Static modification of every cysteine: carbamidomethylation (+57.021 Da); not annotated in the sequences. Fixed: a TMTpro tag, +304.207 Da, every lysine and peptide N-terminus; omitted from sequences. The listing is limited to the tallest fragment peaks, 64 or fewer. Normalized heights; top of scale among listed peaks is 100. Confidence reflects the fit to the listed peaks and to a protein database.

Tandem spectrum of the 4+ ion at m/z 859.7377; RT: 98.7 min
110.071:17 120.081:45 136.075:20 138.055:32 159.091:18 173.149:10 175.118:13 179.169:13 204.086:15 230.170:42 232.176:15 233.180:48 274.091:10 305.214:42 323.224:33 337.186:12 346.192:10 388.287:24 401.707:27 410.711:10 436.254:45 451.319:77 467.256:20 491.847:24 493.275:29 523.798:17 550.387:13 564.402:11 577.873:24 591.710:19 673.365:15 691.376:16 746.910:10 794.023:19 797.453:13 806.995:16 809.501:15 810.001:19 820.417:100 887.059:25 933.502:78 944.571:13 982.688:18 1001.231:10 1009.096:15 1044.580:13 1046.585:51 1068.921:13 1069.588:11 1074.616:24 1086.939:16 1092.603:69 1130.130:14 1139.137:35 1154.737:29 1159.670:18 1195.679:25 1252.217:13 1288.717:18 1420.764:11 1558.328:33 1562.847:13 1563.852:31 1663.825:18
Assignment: MGPTELLIEMEDWKGDKVK [very strong, 99%]
Calculated mass: 3434.9300 Da
Error: -2.4 ppm
Backbone bonds with an ion: 16 of 18
From protein: Fibrinogen beta chain (FGB, P02675)
Protein's organism: Homo sapiens
Measured neutral mass: 3434.922 Da
Order not shown by the fragments: P3-T4, G15-D16
Peak assignments:
159.091,immonium W
305.214,cleaved tag
436.254,b1
451.319,y1
491.847,y3^2+
493.275,b2
550.387,y2
577.873,y5^2+
591.710,y7^3+
673.365,b4-H2O
691.376,b4
794.023,y6^2+
797.453,y12^3+
820.417,b5
887.059,y7^2+
933.502,b6
944.571,y8^2+
982.688,y3
1009.096,y9^2+
1046.585,b7
1074.616,y10^2+
1130.130,y11-H2O^2+
1139.137,y11^2+
1154.737,y5
1159.670,b8
1195.679,y12^2+
1252.217,y13^2+
1288.717,b9
1663.825,b12

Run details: Sample from Homo sapiens. Digestion was done with trypsin. The instrument in this experiment was Orbitrap Exploris 480; ions were fragmented by HCD.